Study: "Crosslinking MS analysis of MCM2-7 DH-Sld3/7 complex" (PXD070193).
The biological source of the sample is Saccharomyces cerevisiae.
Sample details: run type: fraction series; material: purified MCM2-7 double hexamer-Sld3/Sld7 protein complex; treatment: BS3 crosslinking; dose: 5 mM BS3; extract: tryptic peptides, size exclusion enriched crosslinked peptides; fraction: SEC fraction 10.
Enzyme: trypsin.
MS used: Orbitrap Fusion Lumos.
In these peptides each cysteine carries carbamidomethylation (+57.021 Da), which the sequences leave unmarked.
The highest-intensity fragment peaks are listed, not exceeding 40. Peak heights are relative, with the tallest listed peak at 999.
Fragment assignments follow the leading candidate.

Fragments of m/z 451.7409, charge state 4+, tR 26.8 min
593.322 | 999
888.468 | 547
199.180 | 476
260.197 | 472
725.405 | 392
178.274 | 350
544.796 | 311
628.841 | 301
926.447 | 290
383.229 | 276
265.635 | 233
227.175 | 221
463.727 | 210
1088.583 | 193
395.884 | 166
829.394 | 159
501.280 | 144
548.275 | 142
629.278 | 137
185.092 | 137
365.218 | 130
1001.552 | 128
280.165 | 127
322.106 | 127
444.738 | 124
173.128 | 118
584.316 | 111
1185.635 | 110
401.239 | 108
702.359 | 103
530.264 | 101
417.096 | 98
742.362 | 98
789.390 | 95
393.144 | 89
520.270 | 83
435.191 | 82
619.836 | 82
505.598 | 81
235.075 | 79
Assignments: 260.197 = y2 | 725.405 = y6 | 888.468 = y7 | 444.738 = y7 2+ | 1001.552 = y8 | 501.280 = y8 2+ | 1088.583 = y9 | 544.796 = y9 2+ | 1185.635 = y10 | 593.322 = y10 2+ | 395.884 = y10 3+ | 628.841 = y11 2+ | 702.359 = y12 2+ | 789.390 = y14 2+ | 227.175 = b2 | 401.239 = b4 | 548.275 = b5 | 584.316 = y10-H2O 2+ | 619.836 = y11-H2O 2+ | 383.229 = b4-H2O | 530.264 = b5-H2O | 199.180 = a2 | 185.092 = int. PS | 235.075 = int. SM(ox) | 322.106 = int. SSM(ox) | 393.144 = int. SSM(ox)A | 435.191 = int. ISSM(ox)
Putative peptide: IISSM(ox)APSIYGHRDIK (0.99)
Mods: oxidation on M5
Chemical formula: C79H130N22O24S
Matched intensity: 74%
Bonds covered: 9 of 15
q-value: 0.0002
Taxon: Saccharomyces cerevisiae
Neutral mass: 1802.934 Da
Order not fixed by the main ion series: G11-D14, I15-K16